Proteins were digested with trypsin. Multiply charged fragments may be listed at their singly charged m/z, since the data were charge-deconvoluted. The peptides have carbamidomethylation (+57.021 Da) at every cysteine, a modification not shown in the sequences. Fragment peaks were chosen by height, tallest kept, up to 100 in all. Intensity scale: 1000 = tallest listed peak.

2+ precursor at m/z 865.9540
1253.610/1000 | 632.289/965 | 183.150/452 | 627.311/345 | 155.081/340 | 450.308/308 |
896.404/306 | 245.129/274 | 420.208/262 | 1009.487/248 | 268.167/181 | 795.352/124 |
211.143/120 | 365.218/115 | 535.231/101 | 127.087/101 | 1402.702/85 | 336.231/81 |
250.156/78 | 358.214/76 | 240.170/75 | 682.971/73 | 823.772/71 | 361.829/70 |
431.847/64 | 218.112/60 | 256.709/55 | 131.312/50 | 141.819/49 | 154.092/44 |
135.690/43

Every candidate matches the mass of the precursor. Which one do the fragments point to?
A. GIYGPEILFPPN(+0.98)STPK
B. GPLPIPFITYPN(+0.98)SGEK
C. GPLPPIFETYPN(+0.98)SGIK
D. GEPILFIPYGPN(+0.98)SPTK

B fits best.

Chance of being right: 98%
Peaks accounted for: 420.208 -> y4+; 535.231 -> y5+; 632.289 -> y6+; 795.352 -> y7+; 896.404 -> y8+; 1009.487 -> y9+; 1253.610 -> y11+; 627.311 -> y11++; 155.081 -> b2+; 268.167 -> b3+; 365.218 -> b4+; 250.156 -> b3-H2O+; 127.087 -> a2+; 240.170 -> a3+; 183.150 -> internal PL-CO; 211.143 -> internal PL; 245.129 -> internal PF; 358.214 -> internal IPF